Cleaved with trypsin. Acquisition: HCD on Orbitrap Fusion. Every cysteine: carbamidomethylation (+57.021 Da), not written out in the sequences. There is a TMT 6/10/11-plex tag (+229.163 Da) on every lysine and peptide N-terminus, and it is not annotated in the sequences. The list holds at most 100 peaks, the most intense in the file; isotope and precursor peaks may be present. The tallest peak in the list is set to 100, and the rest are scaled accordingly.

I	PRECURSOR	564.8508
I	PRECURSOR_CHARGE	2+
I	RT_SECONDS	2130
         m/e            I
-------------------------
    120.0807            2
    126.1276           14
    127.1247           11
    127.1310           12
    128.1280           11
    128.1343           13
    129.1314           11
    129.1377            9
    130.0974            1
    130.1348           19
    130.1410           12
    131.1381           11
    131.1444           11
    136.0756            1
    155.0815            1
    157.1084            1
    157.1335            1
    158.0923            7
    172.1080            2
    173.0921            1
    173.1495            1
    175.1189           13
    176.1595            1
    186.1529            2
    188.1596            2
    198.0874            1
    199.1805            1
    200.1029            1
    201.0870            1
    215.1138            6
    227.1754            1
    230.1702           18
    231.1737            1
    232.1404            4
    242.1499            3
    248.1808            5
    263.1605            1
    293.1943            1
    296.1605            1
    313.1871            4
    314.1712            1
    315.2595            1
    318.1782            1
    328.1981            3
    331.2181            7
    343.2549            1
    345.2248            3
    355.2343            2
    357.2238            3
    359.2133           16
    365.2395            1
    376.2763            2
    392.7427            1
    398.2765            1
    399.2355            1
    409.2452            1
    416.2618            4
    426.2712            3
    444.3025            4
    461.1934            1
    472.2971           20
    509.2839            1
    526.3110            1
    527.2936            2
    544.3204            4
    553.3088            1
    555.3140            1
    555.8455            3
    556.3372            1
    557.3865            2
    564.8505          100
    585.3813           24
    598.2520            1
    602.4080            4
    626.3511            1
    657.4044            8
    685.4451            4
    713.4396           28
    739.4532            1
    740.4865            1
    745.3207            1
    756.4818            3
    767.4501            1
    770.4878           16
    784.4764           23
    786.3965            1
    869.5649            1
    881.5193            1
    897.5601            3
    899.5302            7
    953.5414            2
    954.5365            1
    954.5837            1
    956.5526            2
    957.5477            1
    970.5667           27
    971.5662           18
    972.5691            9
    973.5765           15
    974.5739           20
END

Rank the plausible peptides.
ELLQAIGR (0.99)

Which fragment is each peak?
ion	m/z
parent 2+	564.8505
b4	713.4396
b3	585.3813
b5	784.4764
b2	472.2971
reporter	130.1348
whole tag	230.1702
y7	770.4878
b1	359.2133
reporter	126.1276
y1	175.1189
reporter	128.1343
reporter	127.1310
reporter	130.1410
reporter	131.1381
reporter	128.1280
reporter	127.1247
reporter	129.1314
reporter	131.1444
reporter	129.1377
y6	657.4044
a1	331.2181
y1-NH3	158.0923
y2-NH3	215.1138
int. LQA	313.1871
y5	544.3204
a4	685.4451
y2	232.1404
y4	416.2618
a2	444.3025
int. LLQA	426.2712
a5	756.4818
y3-NH3	328.1981
b6	897.5601
parent-H2O 2+	555.8455
int. LQ	242.1499
y3	345.2248
int. LLQ	355.2343
a3	557.3865
int. QA-CO	172.1080
y5-NH3	527.2936
b5-NH3	767.4501
parent-NH3 2+	556.3372
y4-NH3	399.2355
int. QA	200.1029
a6	869.5649
b7	954.5837
int. LL-CO	199.1805
int. LL	227.1754
y1-H2O	157.1084
whole tag iso1	231.1737

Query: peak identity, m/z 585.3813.
At m/z 585.3813 the ion is b3, which denotes the first 3 residues (ELL), charge 1+.

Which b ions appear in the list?
b1, b2, b3, b4, b5, b6 and b7.